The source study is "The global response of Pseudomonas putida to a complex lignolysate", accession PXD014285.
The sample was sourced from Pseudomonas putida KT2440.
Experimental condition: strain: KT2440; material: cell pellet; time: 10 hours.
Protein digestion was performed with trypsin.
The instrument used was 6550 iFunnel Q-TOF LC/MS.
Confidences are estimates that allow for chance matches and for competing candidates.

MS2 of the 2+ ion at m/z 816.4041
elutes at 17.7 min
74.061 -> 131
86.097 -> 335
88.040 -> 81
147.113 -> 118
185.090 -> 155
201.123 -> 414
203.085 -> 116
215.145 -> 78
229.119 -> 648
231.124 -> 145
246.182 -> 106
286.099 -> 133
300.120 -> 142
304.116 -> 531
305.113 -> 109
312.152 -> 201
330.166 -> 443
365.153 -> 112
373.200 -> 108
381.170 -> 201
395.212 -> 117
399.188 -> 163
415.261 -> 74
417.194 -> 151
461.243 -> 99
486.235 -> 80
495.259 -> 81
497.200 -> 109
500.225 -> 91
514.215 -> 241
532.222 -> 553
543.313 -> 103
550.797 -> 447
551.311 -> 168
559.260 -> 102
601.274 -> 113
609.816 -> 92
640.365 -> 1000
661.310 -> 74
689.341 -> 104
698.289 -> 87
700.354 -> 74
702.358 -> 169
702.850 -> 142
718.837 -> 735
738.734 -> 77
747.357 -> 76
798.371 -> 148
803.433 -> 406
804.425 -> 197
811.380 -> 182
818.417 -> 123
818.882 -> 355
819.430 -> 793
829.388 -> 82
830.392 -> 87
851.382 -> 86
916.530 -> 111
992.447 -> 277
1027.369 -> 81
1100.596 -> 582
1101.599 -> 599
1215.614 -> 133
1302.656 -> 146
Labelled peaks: 74.061 immonium T, 86.097 immonium L/I, 88.040 a1, 147.113 y1, 185.090 PS internal, 201.123 a2, 229.119 b2, 246.182 y2, 300.120 SDP internal, 304.116 TSD internal, 312.152 b3-H2O, 330.166 b3, 399.188 b4-H2O, 417.194 b4, 514.215 b5-H2O, 532.222 b5, 543.313 y5, 550.797 y10++, 640.365 y6, 698.289 b7-H2O, 702.358 y13++, 803.433 y7, 811.380 b8-H2O, 829.388 b8, 830.392 b8 13C, 916.530 y8, 992.447 b9, 1100.596 y10, 1101.599 y10 13C, 1215.614 y11, 1302.656 y12
Putative IDs: {"DITSDPSIYPPAEVK": "99%"}
Mods: none
Calculated monoisotopic mass: 1630.8090 Da
Bonds covered: 10 of 14
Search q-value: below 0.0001
Precursor neutral mass: 1630.794 Da